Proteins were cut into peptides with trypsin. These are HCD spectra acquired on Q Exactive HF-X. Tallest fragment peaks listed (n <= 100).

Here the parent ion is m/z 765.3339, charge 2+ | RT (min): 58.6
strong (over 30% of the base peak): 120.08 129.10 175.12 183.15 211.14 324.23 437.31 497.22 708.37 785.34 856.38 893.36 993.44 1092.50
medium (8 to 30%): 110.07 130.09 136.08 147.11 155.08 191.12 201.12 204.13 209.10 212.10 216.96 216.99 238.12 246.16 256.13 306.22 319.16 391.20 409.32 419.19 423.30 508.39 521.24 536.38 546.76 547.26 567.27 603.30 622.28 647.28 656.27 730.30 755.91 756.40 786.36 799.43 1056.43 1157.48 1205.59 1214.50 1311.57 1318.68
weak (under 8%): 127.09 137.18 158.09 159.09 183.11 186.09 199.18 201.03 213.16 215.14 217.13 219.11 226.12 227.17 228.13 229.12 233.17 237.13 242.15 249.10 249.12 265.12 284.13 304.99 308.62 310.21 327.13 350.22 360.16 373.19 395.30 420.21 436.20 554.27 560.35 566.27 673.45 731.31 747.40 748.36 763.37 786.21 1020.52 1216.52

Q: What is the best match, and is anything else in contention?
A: FAPGTYYYMC[Carbamidomethyl]TR
Probability correct: 0.99

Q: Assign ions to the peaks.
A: 120.08 (Imm-F), 136.08 (Imm-Y), 158.09 (y1-NH3), 175.12 (y1), 191.12 (a2), 219.11 (b2), 226.12 (internal-APG), 238.12 (internal-PGT-H2O), 256.13 (internal-PGT), 373.19 (b4), 419.19 (internal-PGTY), 436.20 (y3), 647.28 (y10-H2O²⁺), 656.27 (y10²⁺), 730.30 (y5), 893.36 (y6), 1056.43 (y7), 1157.48 (y8), 1214.50 (y9), 1311.57 (y10)

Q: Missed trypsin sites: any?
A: No.

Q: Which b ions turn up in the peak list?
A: b2 and b4.

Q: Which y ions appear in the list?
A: y1, y3, y5, y6, y7, y8, y9 and y10.

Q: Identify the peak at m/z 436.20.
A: m/z 436.20 is labelled y3, which refers to the last 3 residues (CTR), charge 1+.